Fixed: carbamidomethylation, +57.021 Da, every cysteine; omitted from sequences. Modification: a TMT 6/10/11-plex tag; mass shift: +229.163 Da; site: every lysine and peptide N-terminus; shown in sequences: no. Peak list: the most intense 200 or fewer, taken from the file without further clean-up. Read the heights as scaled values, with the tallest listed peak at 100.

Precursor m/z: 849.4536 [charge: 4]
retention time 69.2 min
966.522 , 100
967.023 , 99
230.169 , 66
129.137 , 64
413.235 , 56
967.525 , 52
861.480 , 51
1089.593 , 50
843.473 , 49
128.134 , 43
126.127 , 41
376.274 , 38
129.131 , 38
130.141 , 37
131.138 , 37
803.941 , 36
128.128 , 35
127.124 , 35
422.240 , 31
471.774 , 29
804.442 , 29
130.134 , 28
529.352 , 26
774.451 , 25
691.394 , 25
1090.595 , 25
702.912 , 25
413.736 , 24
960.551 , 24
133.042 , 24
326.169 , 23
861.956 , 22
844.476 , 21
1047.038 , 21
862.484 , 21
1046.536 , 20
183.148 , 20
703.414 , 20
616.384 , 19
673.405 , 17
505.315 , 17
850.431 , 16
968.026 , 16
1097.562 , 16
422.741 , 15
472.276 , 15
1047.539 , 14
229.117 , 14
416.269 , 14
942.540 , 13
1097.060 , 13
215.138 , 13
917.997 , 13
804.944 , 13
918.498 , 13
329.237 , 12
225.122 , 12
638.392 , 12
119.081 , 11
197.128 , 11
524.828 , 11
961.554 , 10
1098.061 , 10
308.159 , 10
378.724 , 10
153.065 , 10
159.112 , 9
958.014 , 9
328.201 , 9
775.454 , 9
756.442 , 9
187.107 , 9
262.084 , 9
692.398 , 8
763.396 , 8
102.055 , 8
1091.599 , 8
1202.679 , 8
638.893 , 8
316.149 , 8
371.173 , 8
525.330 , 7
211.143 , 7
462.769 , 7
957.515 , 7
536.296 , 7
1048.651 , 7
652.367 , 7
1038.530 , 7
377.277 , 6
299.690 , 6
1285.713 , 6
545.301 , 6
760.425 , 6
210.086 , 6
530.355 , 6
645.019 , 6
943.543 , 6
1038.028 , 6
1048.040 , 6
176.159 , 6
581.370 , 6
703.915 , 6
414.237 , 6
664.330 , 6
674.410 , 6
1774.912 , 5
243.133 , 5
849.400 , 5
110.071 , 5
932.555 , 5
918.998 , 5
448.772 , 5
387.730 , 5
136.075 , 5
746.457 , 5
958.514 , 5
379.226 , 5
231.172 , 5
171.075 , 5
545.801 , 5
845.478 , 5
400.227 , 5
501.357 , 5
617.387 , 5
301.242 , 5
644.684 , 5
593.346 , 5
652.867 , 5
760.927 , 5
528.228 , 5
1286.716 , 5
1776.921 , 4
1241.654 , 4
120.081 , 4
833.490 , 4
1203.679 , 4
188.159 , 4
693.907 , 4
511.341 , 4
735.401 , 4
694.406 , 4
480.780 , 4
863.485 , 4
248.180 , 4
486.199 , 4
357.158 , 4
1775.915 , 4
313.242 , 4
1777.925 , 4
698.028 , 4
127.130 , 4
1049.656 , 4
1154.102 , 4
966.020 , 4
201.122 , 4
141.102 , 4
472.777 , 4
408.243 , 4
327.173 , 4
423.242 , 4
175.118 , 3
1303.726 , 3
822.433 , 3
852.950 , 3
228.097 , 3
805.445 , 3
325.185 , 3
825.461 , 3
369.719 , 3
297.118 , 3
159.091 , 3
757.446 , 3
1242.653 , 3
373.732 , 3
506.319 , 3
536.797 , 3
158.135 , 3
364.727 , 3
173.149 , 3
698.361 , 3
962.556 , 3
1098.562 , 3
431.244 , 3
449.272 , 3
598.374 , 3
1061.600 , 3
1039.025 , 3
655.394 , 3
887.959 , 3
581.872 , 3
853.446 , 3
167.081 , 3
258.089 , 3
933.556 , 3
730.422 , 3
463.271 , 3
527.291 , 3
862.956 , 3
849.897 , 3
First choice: VSISGTSVELTCPLDSDENLKWEK
Match confidence: high, 99%
Also possible: none in contention
Modified residues: only the fixed ones | Molecular formula: C140[13C]12H247N32[15N]3O49S | Share of listed intensity explained: 79% | Source protein: T-cell surface glycoprotein CD3 epsilon chain (Cd3e, P22646) | Measured neutral mass: 3393.785 Da | Order not fixed by the main ion series: L14-D15
Fragment annotation: 102.055 [Imm-E] | 126.127 [reporter ion] | 127.124 [reporter ion] | 127.130 [reporter ion] | 128.128 [reporter ion] | 128.134 [reporter ion] | 129.131 [reporter ion] | 129.137 [reporter ion] | 130.134 [reporter ion] | 130.141 [reporter ion] | 131.138 [reporter ion] | 133.042 [Imm-C(cam)] | 159.091 [Imm-W] | 159.112 [internal SV-CO] | 183.148 [internal PL-CO] | 187.107 [internal SV] | 197.128 [internal LT-H2O] | 201.122 [internal SI] | 211.143 [internal PL] | 215.138 [internal LT] | 225.122 [internal EL-H2O] | 229.117 [internal VE] | 230.169 [whole tag] | 231.172 [whole tag isotope] | 243.133 [internal EL] | 258.089 [internal CP] | 262.084 [internal TC] | 301.242 [a1] | 316.149 [internal SVE] | 326.169 [internal PLD] | 327.173 [internal PLD isotope] | 329.237 [b1] | 371.173 [internal CPL] | 376.274 [y1] | 377.277 [y1 isotope] | 416.269 [b2] | 486.199 [internal CPLD] | 501.357 [a3] | 505.315 [y2] | 506.319 [y2 isotope] | 511.341 [b3-H2O] | 524.828 [y4++] | 525.330 [y4++ isotope] | 528.228 [internal PLDSD] | 529.352 [b3] | 530.355 [b3 isotope] | 536.296 [y9+++] | 581.370 [y5++] | 581.872 [y5++ isotope] | 598.374 [b4-H2O] | 616.384 [b4] | 617.387 [b4 isotope] | 638.392 [y6++] | 638.893 [y6++ isotope] | 644.684 [y12+++] | 645.019 [y12+++ isotope] | 655.394 [b5-H2O] | 673.405 [b5] | 674.410 [b5 isotope] | 691.394 [y3] | 692.398 [y3 isotope] | 693.907 [y7-H2O++] | 694.406 [y7-H2O++ isotope] | 698.028 [y13+++] | 698.361 [y13+++ isotope] | 702.912 [y7++] | 703.414 [y7++ isotope] | 703.915 [y7++ 2nd isotope] | 746.457 [a6] | 756.442 [b6-H2O] | 757.446 [b6-H2O isotope] | 760.425 [y8++] | 760.927 [y8++ isotope] | 774.451 [b6] | 775.454 [b6 isotope] | 803.941 [y9++] | 804.442 [y9++ isotope] | 804.944 [y9++ 2nd isotope] | 805.445 [y9++ 3rd isotope] | 833.490 [a7] | 843.473 [b7-H2O] | 844.476 [b7-H2O isotope] | 845.478 [b7-H2O 2nd isotope] | 861.480 [b7] | 862.484 [b7 isotope] | 863.485 [b7 2nd isotope] | 917.997 [y11++] | 918.498 [y11++ isotope] | 918.998 [y11++ 2nd isotope] | 932.555 [a8] | 933.556 [a8 isotope] | 942.540 [b8-H2O] | 943.543 [b8-H2O isotope] | 957.515 [y12-H2O++] | 958.014 [y12-NH3++] | 958.514 [y12-NH3++ isotope] | 960.551 [b8] | 961.554 [b8 isotope] | 962.556 [b8 2nd isotope] | 966.522 [y12++] | 967.023 [y12++ isotope] | 967.525 [y12++ 2nd isotope] | 968.026 [y12++ 3rd isotope] | 1038.028 [y13-NH3++] | 1038.530 [y13-NH3++ isotope] | 1039.025 [y13-NH3++ 2nd isotope] | 1046.536 [y13++] | 1047.038 [y13++ isotope] | 1047.539 [y13++ 2nd isotope] | 1048.040 [y13++ 3rd isotope] | 1048.651 [y4] | 1049.656 [y4 isotope] | 1061.600 [a9] | 1089.593 [b9] | 1090.595 [b9 isotope] | 1091.599 [b9 2nd isotope] | 1097.060 [y14++] | 1097.562 [y14++ isotope] | 1098.061 [y14++ 2nd isotope] | 1098.562 [y14++ 3rd isotope] | 1202.679 [b10] | 1203.679 [b10 isotope] | 1285.713 [b11-H2O] | 1286.716 [b11-H2O isotope] | 1303.726 [b11]

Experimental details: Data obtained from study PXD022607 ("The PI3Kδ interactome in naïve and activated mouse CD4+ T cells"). In terms of species, the sample is from Mus musculus. Sample details: material: CD4+ T cell blasts; extract: streptavidin affinity purification; mixed: p110δ-AviTag vs control pull-down, unstimulated vs TCR-stimulated. The protease used was trypsin. Acquisition: HCD on Q Exactive Plus.